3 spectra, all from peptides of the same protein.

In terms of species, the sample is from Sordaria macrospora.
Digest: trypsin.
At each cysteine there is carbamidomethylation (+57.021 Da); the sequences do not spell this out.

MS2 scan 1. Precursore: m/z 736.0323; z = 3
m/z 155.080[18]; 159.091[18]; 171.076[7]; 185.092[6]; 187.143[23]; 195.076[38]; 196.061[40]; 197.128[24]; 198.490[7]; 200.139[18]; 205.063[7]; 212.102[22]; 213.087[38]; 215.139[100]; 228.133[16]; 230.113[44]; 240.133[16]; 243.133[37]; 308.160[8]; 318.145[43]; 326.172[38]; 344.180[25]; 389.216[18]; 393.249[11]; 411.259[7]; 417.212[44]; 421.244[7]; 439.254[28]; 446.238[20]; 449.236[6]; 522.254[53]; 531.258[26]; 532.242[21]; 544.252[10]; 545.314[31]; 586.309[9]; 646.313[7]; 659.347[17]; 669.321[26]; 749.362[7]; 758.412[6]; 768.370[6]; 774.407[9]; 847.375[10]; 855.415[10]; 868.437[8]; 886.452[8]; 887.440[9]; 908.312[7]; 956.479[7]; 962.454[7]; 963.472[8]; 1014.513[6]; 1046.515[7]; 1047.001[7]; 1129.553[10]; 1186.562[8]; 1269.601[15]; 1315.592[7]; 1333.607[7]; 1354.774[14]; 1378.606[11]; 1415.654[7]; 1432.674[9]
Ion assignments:
230.113	y(2)
646.313	y(6)
774.407	y(7)
243.133	b(2)
344.180	b(3)
586.309	b(5)
886.452	b(8)
1129.553	b(10)
1186.562	b(11)
1333.607	b(12)
1432.674	b(13)
212.102	y(2)-H2O
213.087	y(2)-NH3
532.242	y(5)-NH3
326.172	b(3)-H2O
439.254	b(4)-H2O
868.437	b(8)-H2O
1269.601	b(12)-CH4SO
1315.592	b(12)-H2O
1415.654	b(13)-NH3
215.139	a(2)
318.145	int(PGY)
417.212	int(PGYV)
446.238	int(KPGY)
531.258	int(PGYVN)
159.091	immonium W
Proposed peptide: ELTIEKGDGWGM[+15.9949]VKPGYVNP - secure

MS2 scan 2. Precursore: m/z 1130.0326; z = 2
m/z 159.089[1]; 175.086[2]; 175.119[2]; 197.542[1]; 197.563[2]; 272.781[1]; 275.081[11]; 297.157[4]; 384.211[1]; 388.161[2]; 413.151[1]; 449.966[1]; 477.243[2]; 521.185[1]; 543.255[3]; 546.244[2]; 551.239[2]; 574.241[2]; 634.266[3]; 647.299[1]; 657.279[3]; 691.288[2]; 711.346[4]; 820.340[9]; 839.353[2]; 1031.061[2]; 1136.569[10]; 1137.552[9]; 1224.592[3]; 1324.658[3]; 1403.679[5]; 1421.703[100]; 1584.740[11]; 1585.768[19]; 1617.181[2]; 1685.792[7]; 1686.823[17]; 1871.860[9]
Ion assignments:
175.119	y(1)
477.243	y(5)
711.346	y(7)
1136.569	y(11)
1324.658	y(13)
1421.703	y(14)
1584.740	y(15)
1685.792	y(16)
1871.860	y(17)
275.081	b(3)
388.161	b(4)
574.241	b(5)
1403.679	y(14)-H2O
657.279	b(6)-H2O
820.340	b(7)-H2O
Proposed peptide: GGCIWTYPTSPSQISFSAGSR - secure

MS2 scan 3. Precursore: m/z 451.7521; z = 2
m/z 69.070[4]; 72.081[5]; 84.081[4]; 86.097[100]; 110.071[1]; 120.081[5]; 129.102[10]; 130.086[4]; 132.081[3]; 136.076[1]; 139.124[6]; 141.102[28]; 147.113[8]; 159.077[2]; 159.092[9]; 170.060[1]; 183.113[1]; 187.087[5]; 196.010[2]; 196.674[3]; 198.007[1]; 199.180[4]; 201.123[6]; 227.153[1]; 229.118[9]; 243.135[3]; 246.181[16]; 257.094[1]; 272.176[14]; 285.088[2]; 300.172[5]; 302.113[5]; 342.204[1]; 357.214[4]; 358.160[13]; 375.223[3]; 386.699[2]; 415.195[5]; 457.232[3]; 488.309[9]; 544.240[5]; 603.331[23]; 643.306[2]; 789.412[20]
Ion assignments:
147.113	y(1)
246.181	y(2)
375.223	y(3)
488.309	y(4)
603.331	y(5)
789.412	y(6)
300.172	b(2)
415.195	b(3)
129.102	y(1)-H2O
130.086	y(1)-NH3
357.214	y(3)-H2O
386.699	y(6)-NH3²⁺
272.176	a(2)
201.123	int(DL-CO)
229.118	int(DL)
243.135	int(LE)
302.113	int(WD)
342.204	int(LEV)
358.160	int(DLE)
457.232	int(DLEV)
544.240	int(WDLE)
72.081	immonium V
84.081	immonium K-NH3
86.097	immonium L/I
159.092	immonium W
Proposed peptide: IWDLEVK - secure

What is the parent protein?
CENP-V/GFA domain-containing protein (SMACR_01804, A0A8S9A3H4).

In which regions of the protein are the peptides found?
IWDLEVK (126-132), GGCIWTYPTSPSQISFSAGSR (201-221), ELTIEKGDGWGMVKPGYVNP (301-320).

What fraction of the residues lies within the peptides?
In residues: 48 of 320, or 15%.